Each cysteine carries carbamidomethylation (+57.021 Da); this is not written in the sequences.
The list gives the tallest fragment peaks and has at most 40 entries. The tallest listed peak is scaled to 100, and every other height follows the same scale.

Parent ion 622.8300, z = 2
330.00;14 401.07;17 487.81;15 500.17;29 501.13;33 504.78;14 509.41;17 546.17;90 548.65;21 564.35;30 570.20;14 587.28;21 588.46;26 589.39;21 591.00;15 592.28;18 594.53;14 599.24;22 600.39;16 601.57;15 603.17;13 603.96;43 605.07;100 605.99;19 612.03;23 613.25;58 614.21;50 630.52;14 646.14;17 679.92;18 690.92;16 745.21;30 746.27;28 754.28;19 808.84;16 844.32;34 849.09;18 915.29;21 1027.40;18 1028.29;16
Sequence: DDVAVVEWLAK
Match confidence: firm
Other contenders: none
Modifications: none
Calculated mass: 1243.6449 Da
Taxon: Ceratopteris richardii
Residues the ladder does not order: D1-V3, E7-L9, A10-K11
Peaks accounted for: 844.32: y7; 745.21: y6; 500.17: b5 or y4-NH3; 599.24: b6; 915.29: y8; 1027.40: b9; 646.14: y5; 401.07: b4; 330.00: b3

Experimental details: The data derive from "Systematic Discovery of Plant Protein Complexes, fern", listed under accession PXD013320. The sample was obtained from Ceratopteris richardii. Proteolysis was carried out with trypsin. Spectra from Orbitrap Fusion. Expect fragment mass errors of up to 0.5 m/z.